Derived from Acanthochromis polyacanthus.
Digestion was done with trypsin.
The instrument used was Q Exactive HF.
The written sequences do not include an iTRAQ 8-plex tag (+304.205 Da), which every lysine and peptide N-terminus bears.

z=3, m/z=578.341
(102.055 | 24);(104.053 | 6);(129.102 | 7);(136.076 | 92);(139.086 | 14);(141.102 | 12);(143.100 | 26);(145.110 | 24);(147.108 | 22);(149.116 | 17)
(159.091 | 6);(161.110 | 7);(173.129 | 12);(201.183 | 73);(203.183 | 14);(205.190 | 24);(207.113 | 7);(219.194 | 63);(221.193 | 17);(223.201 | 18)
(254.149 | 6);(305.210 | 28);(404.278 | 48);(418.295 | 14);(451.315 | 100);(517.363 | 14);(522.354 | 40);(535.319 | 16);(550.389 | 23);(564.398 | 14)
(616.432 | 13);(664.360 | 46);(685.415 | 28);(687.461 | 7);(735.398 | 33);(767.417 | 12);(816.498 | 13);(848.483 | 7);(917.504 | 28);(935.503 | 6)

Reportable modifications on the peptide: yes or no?
No, nothing to report.

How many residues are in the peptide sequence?
10 amino acid residues.

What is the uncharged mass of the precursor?
1732.001 Da. Working: subtract the proton mass 1.00728 from the m/z, then multiply by 3.

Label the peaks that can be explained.
451.315 is y1, 522.354 is y2, 685.415 is y3, 404.278 is b1, 535.319 is b2, 664.360 is b3, 735.398 is b4, 848.483 is b5, 935.503 is b6, 917.504 is b6-H2O, 102.055 is immonium E, 104.053 is immonium M, 136.076 is immonium Y, 305.210 is tag ion

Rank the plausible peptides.
1. VMEALSLYAK (0.99)

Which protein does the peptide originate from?
Signal transducing adaptor molecule (SH3 domain and ITAM motif) 1 (A0A3Q1FIV2), residues 365 to 374.

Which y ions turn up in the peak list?
y1, y2 and y3.

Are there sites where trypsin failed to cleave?
There are none.

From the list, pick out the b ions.
b1, b2, b3, b4, b5 and b6.